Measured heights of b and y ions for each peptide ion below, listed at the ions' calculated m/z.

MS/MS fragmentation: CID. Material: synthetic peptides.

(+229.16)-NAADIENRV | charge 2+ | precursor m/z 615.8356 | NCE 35
344.2131 70 b1
388.2303 400 y3
415.2502 70 b2
486.2874 70 b3
517.2729 20 y4
557.2961 300 b8 2+
601.3143 999 b4
630.3569 799 y5
714.3984 140 b5
745.3839 50 y6
816.4210 80 y7
843.4410 539 b6
887.4581 90 y8
957.4839 50 b7

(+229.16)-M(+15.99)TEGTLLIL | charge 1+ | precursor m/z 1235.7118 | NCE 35
377.2056 20 b1
607.2959 50 b3
664.3173 20 b4
765.3651 90 b5
859.5135 50 y8
878.4491 250 b6
991.5331 629 b7
1104.6172 999 b8

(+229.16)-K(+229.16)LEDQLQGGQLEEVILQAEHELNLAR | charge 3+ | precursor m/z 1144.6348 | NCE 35
358.2085 38 y6 2+
359.2401 13 y3
415.2810 25 b3 2+
473.2831 202 y4
526.7778 63 y9 2+
536.8238 101 b5 2+
586.3671 114 y5
587.4281 101 b1
593.3658 38 b6 2+
647.3491 63 y11 2+
657.3951 126 b7 2+
685.9058 13 b8 2+
700.5121 25 b2
715.4097 139 y6
753.4254 152 y13 2+
778.4459 303 b10 2+
817.9467 25 y14 2+
829.5547 164 b3
834.9879 240 b11 2+
852.4686 379 y7
882.4680 13 y15 2+
899.5092 379 b12 2+
939.0100 101 y16 2+
944.5817 493 b4
964.0305 822 b13 2+
981.5112 253 y8
1003.0393 114 y17 2+
1013.5647 974 b14 2+
1031.5500 215 y18 2+
1052.5483 961 y9
1060.0608 240 y19 2+
1070.1067 999 b15 2+
1072.6403 190 b5
1124.0901 177 y20 2+
1126.6488 822 b16 2+
1180.6069 354 y10
1185.7244 101 b6
1190.6780 240 b17 2+
1226.1965 139 b18 2+
1244.6614 177 y22 2+
1290.7179 367 b19 2+
1293.6909 582 y11
1302.1748 101 y23 2+
1313.7830 329 b7
1359.2473 139 b20 2+
1366.6962 101 y24 2+
1370.8044 114 b8
1406.7750 367 y12
1423.2382 139 y25 2+
1423.7687 202 b21 2+
1427.8258 63 b9
1480.3107 215 b22 2+
1505.8435 126 y13
1537.3322 114 b23 2+
1555.8844 63 b10
1593.8741 177 b24 2+
1629.3927 430 b25 2+
1634.8860 63 y14
1668.9685 25 b11
1763.9286 114 y15
1798.0111 114 b12
1877.0127 76 y16
1927.0537 63 b13

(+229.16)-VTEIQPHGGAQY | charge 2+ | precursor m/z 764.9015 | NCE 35
310.1397 10 y2
329.2386 40 b1
430.2863 20 b2
495.2198 60 y5
517.7952 120 b7 2+
546.3060 160 b8 2+
559.3289 150 b3
574.8167 300 b9 2+
610.3353 509 b10 2+
632.2787 60 y6
672.4130 170 b4
674.3646 999 b11 2+
729.3315 460 y7
800.4716 839 b5
857.3900 30 y8
897.5243 30 b6
970.4741 60 y9
1034.5833 290 b7
1091.6046 20 b8
1099.5167 10 y10
1148.6261 10 b9
1200.5643 80 y11
1219.6632 40 b10

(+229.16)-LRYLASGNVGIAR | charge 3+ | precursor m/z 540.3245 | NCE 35
175.1190 314 y1
246.1561 55 y2
250.1813 74 b2 2+
315.1901 92 y6 2+
331.7130 55 b3 2+
343.2543 166 b1
359.2401 37 y3
387.2169 111 y8 2+
388.2550 74 b4 2+
416.2616 278 y4
422.7354 74 y9 2+
423.7736 148 b5 2+
467.2896 130 b6 2+
479.2774 111 y10 2+
495.8003 185 b7 2+
499.3554 148 b2
515.3300 278 y5
552.8218 407 b8 2+
560.8091 74 y11 2+
602.3560 240 b9 2+
629.3729 111 y6
630.8668 943 b10 2+
638.8597 278 y12 2+
662.4187 999 b3
686.3944 222 y7
687.4088 518 b11 2+
722.9273 684 b12 2+
773.4265 240 y8
775.5027 148 b4
844.4636 130 y9
846.5399 74 b5
957.5476 19 y10
1104.6364 19 b8
1120.6110 19 y11
1260.7262 55 b10